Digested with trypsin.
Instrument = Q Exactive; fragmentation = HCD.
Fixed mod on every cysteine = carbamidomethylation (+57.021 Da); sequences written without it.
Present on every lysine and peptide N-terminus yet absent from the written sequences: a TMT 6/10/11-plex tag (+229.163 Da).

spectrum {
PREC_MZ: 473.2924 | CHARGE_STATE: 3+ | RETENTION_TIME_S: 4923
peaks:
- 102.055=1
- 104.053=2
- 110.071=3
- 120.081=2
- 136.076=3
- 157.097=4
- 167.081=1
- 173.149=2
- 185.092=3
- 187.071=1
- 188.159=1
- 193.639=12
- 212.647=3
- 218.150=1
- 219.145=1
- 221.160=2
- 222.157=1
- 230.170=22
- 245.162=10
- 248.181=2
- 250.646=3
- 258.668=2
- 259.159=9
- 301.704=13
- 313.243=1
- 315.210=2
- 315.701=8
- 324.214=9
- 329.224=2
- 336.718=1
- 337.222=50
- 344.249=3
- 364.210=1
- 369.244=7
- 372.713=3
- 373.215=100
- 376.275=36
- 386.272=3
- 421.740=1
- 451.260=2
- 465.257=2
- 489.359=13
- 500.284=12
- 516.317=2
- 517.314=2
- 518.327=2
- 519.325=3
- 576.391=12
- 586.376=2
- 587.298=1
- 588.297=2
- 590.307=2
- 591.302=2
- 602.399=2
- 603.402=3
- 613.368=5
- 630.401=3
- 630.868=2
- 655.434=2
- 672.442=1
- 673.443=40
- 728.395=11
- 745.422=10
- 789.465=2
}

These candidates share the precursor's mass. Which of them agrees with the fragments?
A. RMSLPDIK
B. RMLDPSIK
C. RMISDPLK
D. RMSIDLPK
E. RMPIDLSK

B: RMLDPSIK.

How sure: 99%
Identified fragments: imm(M) = 104.053, internal-PS-CO = 157.097, internal-PS-H2O = 167.081, internal-PS = 185.092, b1++ = 193.639, intact tag = 230.170, b2-NH3++ = 250.646, b2++ = 259.159, b3++ = 315.701, y4++ = 337.222, b4-H2O++ = 364.210, b4++ = 373.215, y1 = 376.275, b1 = 386.272, b5++ = 421.740, b6++ = 465.257, y2 = 489.359, b2-NH3 = 500.284, b2 = 517.314, y3 = 576.391, a3 = 602.399, b3-NH3 = 613.368, b3 = 630.401, y4-H2O = 655.434, y4 = 673.443, b4-NH3 = 728.395, b4 = 745.422